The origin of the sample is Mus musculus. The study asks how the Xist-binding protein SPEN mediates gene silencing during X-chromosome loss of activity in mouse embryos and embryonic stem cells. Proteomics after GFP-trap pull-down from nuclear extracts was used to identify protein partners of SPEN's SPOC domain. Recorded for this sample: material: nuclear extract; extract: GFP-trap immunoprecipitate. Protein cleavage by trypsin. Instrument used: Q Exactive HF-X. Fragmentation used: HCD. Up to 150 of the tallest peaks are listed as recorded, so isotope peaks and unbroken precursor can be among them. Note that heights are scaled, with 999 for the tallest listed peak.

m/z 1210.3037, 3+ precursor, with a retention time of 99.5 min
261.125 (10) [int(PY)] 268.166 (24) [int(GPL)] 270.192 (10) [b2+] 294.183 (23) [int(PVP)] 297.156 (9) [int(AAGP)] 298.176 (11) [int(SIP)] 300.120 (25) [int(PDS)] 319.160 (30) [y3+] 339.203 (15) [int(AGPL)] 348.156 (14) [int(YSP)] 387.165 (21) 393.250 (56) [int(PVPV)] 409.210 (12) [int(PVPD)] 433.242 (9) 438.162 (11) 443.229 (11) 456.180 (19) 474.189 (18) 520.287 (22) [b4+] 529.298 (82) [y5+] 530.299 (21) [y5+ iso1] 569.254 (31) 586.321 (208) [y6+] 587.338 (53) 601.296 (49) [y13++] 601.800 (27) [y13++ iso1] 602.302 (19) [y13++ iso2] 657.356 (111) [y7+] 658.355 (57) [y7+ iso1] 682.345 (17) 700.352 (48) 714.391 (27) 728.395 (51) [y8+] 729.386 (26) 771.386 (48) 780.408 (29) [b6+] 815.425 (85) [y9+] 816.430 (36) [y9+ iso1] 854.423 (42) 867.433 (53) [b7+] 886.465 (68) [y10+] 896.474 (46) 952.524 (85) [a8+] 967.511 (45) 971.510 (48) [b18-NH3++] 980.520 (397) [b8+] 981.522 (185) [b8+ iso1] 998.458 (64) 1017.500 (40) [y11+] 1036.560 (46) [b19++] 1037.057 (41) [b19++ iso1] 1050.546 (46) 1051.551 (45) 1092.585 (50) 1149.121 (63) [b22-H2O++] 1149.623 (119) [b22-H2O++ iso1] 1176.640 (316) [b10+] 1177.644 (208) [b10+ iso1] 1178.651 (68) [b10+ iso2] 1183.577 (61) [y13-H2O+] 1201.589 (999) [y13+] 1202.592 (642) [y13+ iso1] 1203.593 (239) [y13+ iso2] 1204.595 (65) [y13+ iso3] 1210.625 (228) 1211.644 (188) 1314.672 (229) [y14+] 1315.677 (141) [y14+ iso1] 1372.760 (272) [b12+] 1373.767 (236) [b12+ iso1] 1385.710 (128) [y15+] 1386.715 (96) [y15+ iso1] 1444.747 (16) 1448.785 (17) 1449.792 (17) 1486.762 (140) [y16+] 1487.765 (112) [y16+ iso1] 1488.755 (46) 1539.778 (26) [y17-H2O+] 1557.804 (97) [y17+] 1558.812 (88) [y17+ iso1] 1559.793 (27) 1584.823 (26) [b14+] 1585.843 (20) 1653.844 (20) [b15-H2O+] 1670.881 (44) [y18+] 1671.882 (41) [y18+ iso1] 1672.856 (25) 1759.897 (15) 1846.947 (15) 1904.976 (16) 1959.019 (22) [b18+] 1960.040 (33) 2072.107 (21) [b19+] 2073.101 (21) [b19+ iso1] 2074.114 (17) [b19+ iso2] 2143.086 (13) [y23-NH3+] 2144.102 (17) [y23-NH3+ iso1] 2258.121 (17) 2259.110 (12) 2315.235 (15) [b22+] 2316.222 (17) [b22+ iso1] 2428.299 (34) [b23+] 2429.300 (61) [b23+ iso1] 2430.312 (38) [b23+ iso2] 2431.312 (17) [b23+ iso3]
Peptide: LRYSPYSIPVPVPDSSSLLATALPSMASAAGPLDGK
ID confidence: 0.99
Mods: none; Precursor mass error: +0.9 ppm; Backbone bonds with an ion: 22 of 35; Protein: T-box transcription factor TBX3 (Tbx3, P70324); Protein's organism: Mus musculus